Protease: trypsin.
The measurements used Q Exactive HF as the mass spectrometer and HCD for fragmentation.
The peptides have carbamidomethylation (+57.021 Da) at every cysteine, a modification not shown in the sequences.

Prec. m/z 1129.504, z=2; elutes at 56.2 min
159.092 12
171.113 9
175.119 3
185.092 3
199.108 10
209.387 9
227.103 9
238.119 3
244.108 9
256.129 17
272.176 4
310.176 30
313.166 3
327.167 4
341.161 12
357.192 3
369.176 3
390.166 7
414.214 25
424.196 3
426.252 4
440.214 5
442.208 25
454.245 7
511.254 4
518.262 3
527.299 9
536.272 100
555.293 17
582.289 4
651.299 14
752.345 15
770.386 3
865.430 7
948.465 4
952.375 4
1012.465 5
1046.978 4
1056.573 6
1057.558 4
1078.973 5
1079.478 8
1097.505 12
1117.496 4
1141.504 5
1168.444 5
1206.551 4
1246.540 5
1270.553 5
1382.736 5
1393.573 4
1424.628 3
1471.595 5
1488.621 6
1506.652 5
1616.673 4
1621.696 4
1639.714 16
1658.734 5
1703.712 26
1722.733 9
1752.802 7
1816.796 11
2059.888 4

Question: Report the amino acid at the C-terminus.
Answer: Lysine [K].

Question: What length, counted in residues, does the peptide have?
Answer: 18 residues long.

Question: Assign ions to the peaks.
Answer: 310.18 = y2, 536.27 = y4, 651.30 = y5, 752.35 = y6, 865.43 = y7, 1012.47 = y8, 1141.50 = y9, 1270.55 = y10, 1488.62 = y11, 1616.67 = y12, 1703.71 = y13, 1816.80 = y14, 2059.89 = y16, 1078.97 = y17(2+), 199.11 = b2, 256.13 = b3, 442.21 = b4, 555.29 = b5, 770.39 = b7, 1117.50 = b9, 1246.54 = b10, 1393.57 = b11, 1506.65 = b12, 1722.73 = b14, 518.26 = y4-H2O, 948.47 = y8-CH4SO, 1206.55 = y10-CH4SO, 1424.63 = y11-CH4SO, 1471.60 = y11-NH3, 1639.71 = y13-CH4SO, 1752.80 = y14-CH4SO, 1046.98 = y17-CH4SO(2+), 238.12 = b3-H2O, 424.20 = b4-H2O, 1658.73 = b14-CH4SO, 171.11 = a2, 414.21 = a4, 527.30 = a5, 1097.51 = parent-CH4SO(2+), 227.10 = internal PE, 244.11 = internal GW, 341.16 = internal PGW, 357.19 = internal GWI, 390.17 = internal PEY, 454.25 = internal PGWI, 159.09 = Imm-W, 1079.48 = y17(2+) iso1

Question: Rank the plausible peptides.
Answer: TPGWISQW(diox)EEM(ox)ITDPEYK
Match probability: 0.90

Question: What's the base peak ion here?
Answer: m/z: 536.272 | Ion: y4 | Description: the last 4 residues (PEYK), charge 1+

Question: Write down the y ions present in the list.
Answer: y2, y4, y5, y6, y7, y8, y9, y10, y11, y12, y13, y14, y16 and y17.